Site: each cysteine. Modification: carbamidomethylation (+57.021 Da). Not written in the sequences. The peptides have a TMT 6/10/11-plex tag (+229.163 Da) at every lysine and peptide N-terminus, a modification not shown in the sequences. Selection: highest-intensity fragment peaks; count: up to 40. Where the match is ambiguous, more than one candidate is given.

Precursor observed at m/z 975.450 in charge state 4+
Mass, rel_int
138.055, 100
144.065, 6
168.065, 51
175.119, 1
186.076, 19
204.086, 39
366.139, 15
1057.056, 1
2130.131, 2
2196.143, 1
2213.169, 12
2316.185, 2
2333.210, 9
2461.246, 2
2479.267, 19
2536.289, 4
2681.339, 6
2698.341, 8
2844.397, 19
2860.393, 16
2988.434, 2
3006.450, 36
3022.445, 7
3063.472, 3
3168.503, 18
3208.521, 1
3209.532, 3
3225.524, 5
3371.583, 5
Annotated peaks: -
Best match: no reliable match
Observed mass: 3897.771 Da

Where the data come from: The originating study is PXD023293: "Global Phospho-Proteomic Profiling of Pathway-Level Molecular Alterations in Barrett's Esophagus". The sample was sourced from Homo sapiens. Experimental condition: material: esophageal biopsy; multiplexed: Barrett's esophagus, paired adjacent normal and non-Barrett's control biopsies. The protease used was trypsin. Instrument = Q Exactive HF-X. The software merged each recognised isotope cluster into one peak at charge 1.